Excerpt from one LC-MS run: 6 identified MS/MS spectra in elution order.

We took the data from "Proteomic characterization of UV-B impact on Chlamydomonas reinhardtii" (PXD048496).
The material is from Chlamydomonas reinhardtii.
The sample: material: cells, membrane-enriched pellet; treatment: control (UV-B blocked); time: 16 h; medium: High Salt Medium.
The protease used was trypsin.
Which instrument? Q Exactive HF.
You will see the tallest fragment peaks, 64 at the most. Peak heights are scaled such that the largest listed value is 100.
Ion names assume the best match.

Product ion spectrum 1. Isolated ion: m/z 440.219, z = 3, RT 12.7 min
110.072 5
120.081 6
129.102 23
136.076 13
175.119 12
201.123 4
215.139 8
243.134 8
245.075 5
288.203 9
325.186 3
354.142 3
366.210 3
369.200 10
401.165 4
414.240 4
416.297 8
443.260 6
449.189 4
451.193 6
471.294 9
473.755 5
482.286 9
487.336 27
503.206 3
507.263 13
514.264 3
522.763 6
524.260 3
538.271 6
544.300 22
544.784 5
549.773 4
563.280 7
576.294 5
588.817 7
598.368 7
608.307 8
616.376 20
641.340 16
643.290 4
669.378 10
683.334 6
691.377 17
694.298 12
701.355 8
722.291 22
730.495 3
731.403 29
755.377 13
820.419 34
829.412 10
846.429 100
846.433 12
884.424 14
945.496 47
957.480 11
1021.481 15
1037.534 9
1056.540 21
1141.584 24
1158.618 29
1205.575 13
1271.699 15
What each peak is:
507.263 → y5+
608.307 → y6+
755.377 → y7+
884.424 → y8+
1021.481 → y9+
1205.575 → y11+
129.102 → y1-H2O+
443.260 → y5-CH4SO+
691.377 → y7-CH4SO+
820.419 → y8-CH4SO+
957.480 → y9-CH4SO+
110.072 → immonium H
120.081 → immonium F
Top candidate: IPSHEFTGGM[Oxidation]VK
Estimated probability: 90%
Lower-ranked matches: none
Molecular formula: C58H91N15O18S | Explained intensity: 22%
Probable co-eluting peptide: KLEVDDEAKLR, 3+, precursor 439.25. Ions: y1+ 175.119, y2+ 288.203, y3+ 416.297, y4+ 487.336, y5+ 616.376, y6+ 731.403, y7+ 846.433

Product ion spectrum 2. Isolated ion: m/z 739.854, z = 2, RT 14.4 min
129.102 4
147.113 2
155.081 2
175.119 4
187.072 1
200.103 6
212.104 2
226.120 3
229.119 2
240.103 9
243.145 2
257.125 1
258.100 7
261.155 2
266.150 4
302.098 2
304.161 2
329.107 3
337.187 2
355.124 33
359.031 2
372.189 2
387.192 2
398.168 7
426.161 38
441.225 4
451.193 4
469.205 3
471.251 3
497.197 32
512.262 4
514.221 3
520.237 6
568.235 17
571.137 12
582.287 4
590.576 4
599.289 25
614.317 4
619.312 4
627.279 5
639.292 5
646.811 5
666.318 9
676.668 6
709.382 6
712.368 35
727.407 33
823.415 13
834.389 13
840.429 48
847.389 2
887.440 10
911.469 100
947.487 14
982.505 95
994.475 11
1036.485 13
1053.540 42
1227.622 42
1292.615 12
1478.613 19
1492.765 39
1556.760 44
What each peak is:
175.119 → y1+
304.161 → y2+
441.225 → y3+
512.262 → y4+
599.289 → y5+
712.368 → y6+
840.429 → y7+
911.469 → y8+
982.505 → y9+
1053.540 → y10+
355.124 → b3+
426.161 → b4+
497.197 → b5+
568.235 → b6+
212.104 → a2+
398.168 → a4+
469.205 → a5+
187.072 → int DA
200.103 → int AQ
Top candidate: [Gln->pyro-Glu]-QQDAAAAQLSAHER
Estimated probability: 99%
Lower-ranked matches: none
Molecular formula: C60H95N21O23 | Explained intensity: 56%

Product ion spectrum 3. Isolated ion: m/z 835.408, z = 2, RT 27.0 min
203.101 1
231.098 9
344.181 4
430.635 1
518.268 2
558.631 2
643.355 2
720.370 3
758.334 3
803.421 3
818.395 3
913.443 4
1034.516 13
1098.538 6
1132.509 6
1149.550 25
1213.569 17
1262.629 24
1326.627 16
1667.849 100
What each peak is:
1098.538 → y9+
1213.569 → y10+
1326.627 → y11+
720.370 → y12++
231.098 → b2+
344.181 → b3+
203.101 → a2+
Top candidate: TEIIDGEALRDM[Oxidation]YK
Estimated probability: 90%
Lower-ranked matches: none
Molecular formula: C71H116N18O26S | Explained intensity: 23%

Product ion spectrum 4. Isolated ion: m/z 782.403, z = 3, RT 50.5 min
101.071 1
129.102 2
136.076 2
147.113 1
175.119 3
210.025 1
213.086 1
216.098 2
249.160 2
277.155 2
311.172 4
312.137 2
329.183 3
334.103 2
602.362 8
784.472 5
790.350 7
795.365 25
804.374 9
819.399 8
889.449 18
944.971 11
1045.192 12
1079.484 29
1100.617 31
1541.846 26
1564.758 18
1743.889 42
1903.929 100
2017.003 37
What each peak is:
175.119 → y1+
602.362 → y5+
1100.617 → y10+
1541.846 → y14+
1743.889 → y16+
1903.929 → y17+
2017.003 → y18+
329.183 → b3+
311.172 → b3-H2O+
216.098 → int SQ
101.071 → immonium Q
Top candidate: ISQIC[Carbamidomethyl]SDLNVDGIRGDIVTNR
Estimated probability: 90%
Lower-ranked matches: none
Molecular formula: C96H165N31O35S | Explained intensity: 62%

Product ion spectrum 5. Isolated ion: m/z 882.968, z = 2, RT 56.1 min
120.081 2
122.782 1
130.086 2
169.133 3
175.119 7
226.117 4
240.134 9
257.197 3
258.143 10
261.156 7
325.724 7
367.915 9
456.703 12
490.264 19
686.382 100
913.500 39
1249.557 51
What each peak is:
261.156 → y2+
490.264 → y4+
686.382 → y6+
913.500 → y9+
258.143 → b3+
130.086 → y1-NH3+
240.134 → b3-H2O+
120.081 → immonium F
Top candidate: GVTIGNFYGGIPVTQNK
Estimated probability: 90%
Lower-ranked matches: none
Molecular formula: C80H125N21O24 | Explained intensity: 66%

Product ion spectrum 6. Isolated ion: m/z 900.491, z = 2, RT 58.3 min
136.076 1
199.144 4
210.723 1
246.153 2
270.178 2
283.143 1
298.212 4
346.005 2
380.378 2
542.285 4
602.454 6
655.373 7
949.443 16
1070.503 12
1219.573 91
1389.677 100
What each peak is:
246.153 → y2+
949.443 → y8+
1219.573 → y11+
1389.677 → y13+
199.144 → b2+
298.212 → b3+
270.178 → int VLG
Top candidate: VVVLGLGNVNNAQEFAR
Estimated probability: 90%
Lower-ranked matches: none
Molecular formula: C79H130N24O24 | Explained intensity: 85%